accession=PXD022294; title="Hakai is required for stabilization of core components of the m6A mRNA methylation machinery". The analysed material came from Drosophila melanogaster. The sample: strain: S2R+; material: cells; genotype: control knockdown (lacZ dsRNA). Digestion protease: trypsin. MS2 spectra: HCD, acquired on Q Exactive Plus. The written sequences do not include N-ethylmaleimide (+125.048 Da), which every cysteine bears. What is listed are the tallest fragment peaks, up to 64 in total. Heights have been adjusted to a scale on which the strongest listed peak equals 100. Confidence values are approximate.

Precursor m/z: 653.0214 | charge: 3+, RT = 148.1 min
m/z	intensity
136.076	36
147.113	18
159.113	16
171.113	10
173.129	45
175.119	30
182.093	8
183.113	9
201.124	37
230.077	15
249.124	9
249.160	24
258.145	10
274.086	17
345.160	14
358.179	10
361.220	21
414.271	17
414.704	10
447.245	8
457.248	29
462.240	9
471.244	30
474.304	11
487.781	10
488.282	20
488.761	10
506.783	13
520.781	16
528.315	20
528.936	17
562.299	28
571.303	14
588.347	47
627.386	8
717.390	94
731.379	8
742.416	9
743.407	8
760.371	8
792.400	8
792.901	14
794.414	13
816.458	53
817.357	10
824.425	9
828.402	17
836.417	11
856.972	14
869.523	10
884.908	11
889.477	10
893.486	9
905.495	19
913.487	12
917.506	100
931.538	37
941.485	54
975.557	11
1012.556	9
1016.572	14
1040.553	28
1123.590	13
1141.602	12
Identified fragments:
internal SL-CO: 173.129
y1+: 175.119
internal SL-H2O: 183.113
internal SL: 201.124
y3+: 361.220
b7++: 414.704
b8-H2O++: 462.240
b8++: 471.244
y4+: 474.304
b9++: 520.781
b10-H2O++: 562.299
b10++: 571.303
y5+: 588.347
y6+: 717.390
y7+: 816.458
b7+: 828.402
y15++: 856.972
y16++: 905.495
a8+: 913.487
y8+: 917.506
b8+: 941.485
a9+: 1012.556
y9+: 1016.572
b9+: 1040.553
b10-H2O+: 1123.590
b10+: 1141.602
Top hit: FPNRPESLVTVENLSVR
Match probability: 0.99
Theoretical neutral mass: 1956.0429 Da
Precursor error: -0.3 ppm
Protein match: Phospholipase (Pld, B7YZT5)
Protein positions: 385-401
Measured neutral mass: 1956.042 Da